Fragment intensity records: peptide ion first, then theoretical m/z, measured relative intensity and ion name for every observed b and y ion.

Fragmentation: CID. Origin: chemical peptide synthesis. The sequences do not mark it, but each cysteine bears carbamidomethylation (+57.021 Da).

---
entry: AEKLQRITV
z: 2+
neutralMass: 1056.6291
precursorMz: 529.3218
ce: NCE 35
peakList:
  - {Mz: 201.087, abundance: 70, annotation: "b_2"}
  - {Mz: 219.134, abundance: 90, annotation: "y_2"}
  - {Mz: 329.182, abundance: 50, annotation: "b_3"}
  - {Mz: 363.716, abundance: 60, annotation: "b_6²⁺"}
  - {Mz: 420.259, abundance: 230, annotation: "b_7²⁺"}
  - {Mz: 429.282, abundance: 999, annotation: "y_7²⁺"}
  - {Mz: 442.266, abundance: 220, annotation: "b_4"}
  - {Mz: 470.782, abundance: 310, annotation: "b_8²⁺"}
  - {Mz: 488.319, abundance: 170, annotation: "y_4"}
  - {Mz: 493.803, abundance: 60, annotation: "y_8²⁺"}
  - {Mz: 570.325, abundance: 40, annotation: "b_5"}
  - {Mz: 616.378, abundance: 549, annotation: "y_5"}
  - {Mz: 726.426, abundance: 70, annotation: "b_6"}
  - {Mz: 729.462, abundance: 609, annotation: "y_6"}
  - {Mz: 839.510, abundance: 190, annotation: "b_7"}
  - {Mz: 857.557, abundance: 110, annotation: "y_7"}

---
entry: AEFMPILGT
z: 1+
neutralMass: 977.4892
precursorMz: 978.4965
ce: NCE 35
peakList:
  - {Mz: 348.155, abundance: 40, annotation: "b_3"}
  - {Mz: 403.255, abundance: 30, annotation: "y_4"}
  - {Mz: 479.196, abundance: 70, annotation: "b_4"}
  - {Mz: 500.308, abundance: 759, annotation: "y_5"}
  - {Mz: 576.249, abundance: 20, annotation: "b_5"}
  - {Mz: 631.348, abundance: 120, annotation: "y_6"}
  - {Mz: 689.333, abundance: 320, annotation: "b_6"}
  - {Mz: 778.417, abundance: 50, annotation: "y_7"}
  - {Mz: 802.417, abundance: 999, annotation: "b_7"}
  - {Mz: 859.438, abundance: 919, annotation: "b_8"}

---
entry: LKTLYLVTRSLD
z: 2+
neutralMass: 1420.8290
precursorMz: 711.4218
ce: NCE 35
peakList:
  - {Mz: 242.186, abundance: 80, annotation: "b_2"}
  - {Mz: 247.129, abundance: 10, annotation: "y_2"}
  - {Mz: 334.161, abundance: 20, annotation: "y_3"}
  - {Mz: 343.234, abundance: 40, annotation: "b_3"}
  - {Mz: 345.693, abundance: 10, annotation: "y_6²⁺"}
  - {Mz: 456.318, abundance: 70, annotation: "b_4"}
  - {Mz: 483.766, abundance: 10, annotation: "y_8²⁺"}
  - {Mz: 490.262, abundance: 130, annotation: "y_4"}
  - {Mz: 540.308, abundance: 20, annotation: "y_9²⁺"}
  - {Mz: 544.845, abundance: 90, annotation: "b_9²⁺"}
  - {Mz: 588.361, abundance: 260, annotation: "b_10²⁺"}
  - {Mz: 590.832, abundance: 20, annotation: "y_10²⁺"}
  - {Mz: 591.310, abundance: 230, annotation: "y_5"}
  - {Mz: 619.381, abundance: 120, annotation: "b_5"}
  - {Mz: 644.903, abundance: 999, annotation: "b_11²⁺"}
  - {Mz: 654.880, abundance: 140, annotation: "y_11²⁺"}
  - {Mz: 690.378, abundance: 340, annotation: "y_6"}
  - {Mz: 732.465, abundance: 100, annotation: "b_6"}
  - {Mz: 803.462, abundance: 290, annotation: "y_7"}
  - {Mz: 831.534, abundance: 170, annotation: "b_7"}
  - {Mz: 932.582, abundance: 80, annotation: "b_8"}
  - {Mz: 966.525, abundance: 310, annotation: "y_8"}
  - {Mz: 1079.609, abundance: 150, annotation: "y_9"}
  - {Mz: 1088.683, abundance: 140, annotation: "b_9"}
  - {Mz: 1175.715, abundance: 60, annotation: "b_10"}
  - {Mz: 1180.657, abundance: 360, annotation: "y_10"}

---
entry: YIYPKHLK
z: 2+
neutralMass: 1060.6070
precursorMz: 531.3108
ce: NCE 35
peakList:
  - {Mz: 260.197, abundance: 48, annotation: "y_2"}
  - {Mz: 277.155, abundance: 500, annotation: "b_2"}
  - {Mz: 393.237, abundance: 951, annotation: "y_6²⁺"}
  - {Mz: 397.256, abundance: 143, annotation: "y_3"}
  - {Mz: 440.218, abundance: 214, annotation: "b_3"}
  - {Mz: 449.779, abundance: 262, annotation: "y_7²⁺"}
  - {Mz: 458.258, abundance: 71, annotation: "b_7²⁺"}
  - {Mz: 525.351, abundance: 24, annotation: "y_4"}
  - {Mz: 622.404, abundance: 856, annotation: "y_5"}
  - {Mz: 665.366, abundance: 24, annotation: "b_5"}
  - {Mz: 785.467, abundance: 999, annotation: "y_6"}
  - {Mz: 915.509, abundance: 143, annotation: "b_7"}

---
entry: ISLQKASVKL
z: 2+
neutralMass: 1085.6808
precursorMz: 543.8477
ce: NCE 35
peakList:
  - {Mz: 201.123, abundance: 210, annotation: "b_2"}
  - {Mz: 259.171, abundance: 20, annotation: "y_5²⁺"}
  - {Mz: 260.197, abundance: 150, annotation: "y_2"}
  - {Mz: 314.207, abundance: 70, annotation: "b_3"}
  - {Mz: 359.265, abundance: 50, annotation: "y_3"}
  - {Mz: 387.248, abundance: 30, annotation: "y_7²⁺"}
  - {Mz: 414.253, abundance: 40, annotation: "b_8²⁺"}
  - {Mz: 442.266, abundance: 110, annotation: "b_4"}
  - {Mz: 443.790, abundance: 390, annotation: "y_8²⁺"}
  - {Mz: 446.297, abundance: 130, annotation: "y_4"}
  - {Mz: 478.300, abundance: 480, annotation: "b_9²⁺"}
  - {Mz: 487.306, abundance: 999, annotation: "y_9²⁺"}
  - {Mz: 517.334, abundance: 150, annotation: "y_5"}
  - {Mz: 570.361, abundance: 30, annotation: "b_5"}
  - {Mz: 641.398, abundance: 60, annotation: "b_6"}
  - {Mz: 645.429, abundance: 180, annotation: "y_6"}
  - {Mz: 728.430, abundance: 80, annotation: "b_7"}
  - {Mz: 773.488, abundance: 140, annotation: "y_7"}
  - {Mz: 827.499, abundance: 340, annotation: "b_8"}
  - {Mz: 886.572, abundance: 120, annotation: "y_8"}
  - {Mz: 955.594, abundance: 50, annotation: "b_9"}
  - {Mz: 973.604, abundance: 70, annotation: "y_9"}

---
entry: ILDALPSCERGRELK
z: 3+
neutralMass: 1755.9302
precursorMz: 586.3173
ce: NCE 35
peakList:
  - {Mz: 227.175, abundance: 50, annotation: "b_2"}
  - {Mz: 342.202, abundance: 30, annotation: "b_3"}
  - {Mz: 413.239, abundance: 40, annotation: "b_4"}
  - {Mz: 526.324, abundance: 50, annotation: "b_5"}
  - {Mz: 567.788, abundance: 20, annotation: "y_9²⁺"}
  - {Mz: 616.314, abundance: 400, annotation: "y_10²⁺"}
  - {Mz: 672.856, abundance: 80, annotation: "y_11²⁺"}
  - {Mz: 708.375, abundance: 80, annotation: "y_12²⁺"}
  - {Mz: 749.378, abundance: 200, annotation: "b_13²⁺"}
  - {Mz: 765.888, abundance: 999, annotation: "y_13²⁺"}
  - {Mz: 805.920, abundance: 10, annotation: "b_14²⁺"}
  - {Mz: 822.430, abundance: 110, annotation: "y_14²⁺"}

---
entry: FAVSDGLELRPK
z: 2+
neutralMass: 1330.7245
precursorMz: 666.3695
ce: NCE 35
peakList:
  - {Mz: 219.113, abundance: 200, annotation: "b_2"}
  - {Mz: 244.166, abundance: 150, annotation: "y_2"}
  - {Mz: 318.181, abundance: 100, annotation: "b_3"}
  - {Mz: 400.267, abundance: 210, annotation: "y_3"}
  - {Mz: 405.213, abundance: 40, annotation: "b_4"}
  - {Mz: 406.753, abundance: 100, annotation: "y_7²⁺"}
  - {Mz: 464.267, abundance: 40, annotation: "y_8²⁺"}
  - {Mz: 507.783, abundance: 370, annotation: "y_9²⁺"}
  - {Mz: 513.351, abundance: 500, annotation: "y_4"}
  - {Mz: 520.240, abundance: 170, annotation: "b_5"}
  - {Mz: 544.790, abundance: 40, annotation: "b_10²⁺"}
  - {Mz: 557.317, abundance: 849, annotation: "y_10²⁺"}
  - {Mz: 577.262, abundance: 20, annotation: "b_6"}
  - {Mz: 593.317, abundance: 150, annotation: "b_11²⁺"}
  - {Mz: 642.393, abundance: 460, annotation: "y_5"}
  - {Mz: 690.346, abundance: 40, annotation: "b_7"}
  - {Mz: 755.477, abundance: 140, annotation: "y_6"}
  - {Mz: 812.499, abundance: 999, annotation: "y_7"}
  - {Mz: 819.388, abundance: 100, annotation: "b_8"}
  - {Mz: 927.526, abundance: 360, annotation: "y_8"}
  - {Mz: 932.472, abundance: 50, annotation: "b_9"}
  - {Mz: 1014.558, abundance: 759, annotation: "y_9"}
  - {Mz: 1088.573, abundance: 500, annotation: "b_10"}
  - {Mz: 1113.626, abundance: 200, annotation: "y_10"}
  - {Mz: 1184.663, abundance: 20, annotation: "y_11"}
  - {Mz: 1185.626, abundance: 10, annotation: "b_11"}

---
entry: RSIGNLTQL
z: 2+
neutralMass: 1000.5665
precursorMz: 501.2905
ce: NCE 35
peakList:
  - {Mz: 244.140, abundance: 98, annotation: "b_2"}
  - {Mz: 260.160, abundance: 333, annotation: "y_2"}
  - {Mz: 321.190, abundance: 98, annotation: "b_6²⁺"}
  - {Mz: 357.224, abundance: 137, annotation: "b_3"}
  - {Mz: 361.208, abundance: 353, annotation: "y_3"}
  - {Mz: 371.714, abundance: 470, annotation: "b_7²⁺"}
  - {Mz: 414.246, abundance: 59, annotation: "b_4"}
  - {Mz: 435.743, abundance: 783, annotation: "b_8²⁺"}
  - {Mz: 474.292, abundance: 215, annotation: "y_4"}
  - {Mz: 528.289, abundance: 255, annotation: "b_5"}
  - {Mz: 641.373, abundance: 999, annotation: "b_6"}
  - {Mz: 645.357, abundance: 78, annotation: "y_6"}
  - {Mz: 742.421, abundance: 901, annotation: "b_7"}
  - {Mz: 758.441, abundance: 78, annotation: "y_7"}
  - {Mz: 870.479, abundance: 372, annotation: "b_8"}

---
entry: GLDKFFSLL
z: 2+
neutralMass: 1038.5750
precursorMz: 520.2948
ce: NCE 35
peakList:
  - {Mz: 171.113, abundance: 50, annotation: "b_2"}
  - {Mz: 245.186, abundance: 110, annotation: "y_2"}
  - {Mz: 286.140, abundance: 40, annotation: "b_3"}
  - {Mz: 332.218, abundance: 190, annotation: "y_3"}
  - {Mz: 414.235, abundance: 100, annotation: "b_4"}
  - {Mz: 454.747, abundance: 420, annotation: "b_8²⁺"}
  - {Mz: 479.286, abundance: 100, annotation: "y_4"}
  - {Mz: 491.784, abundance: 40, annotation: "y_8²⁺"}
  - {Mz: 561.303, abundance: 100, annotation: "b_5"}
  - {Mz: 626.355, abundance: 70, annotation: "y_5"}
  - {Mz: 708.372, abundance: 470, annotation: "b_6"}
  - {Mz: 754.450, abundance: 70, annotation: "y_6"}
  - {Mz: 795.404, abundance: 320, annotation: "b_7"}
  - {Mz: 869.477, abundance: 450, annotation: "y_7"}
  - {Mz: 908.488, abundance: 999, annotation: "b_8"}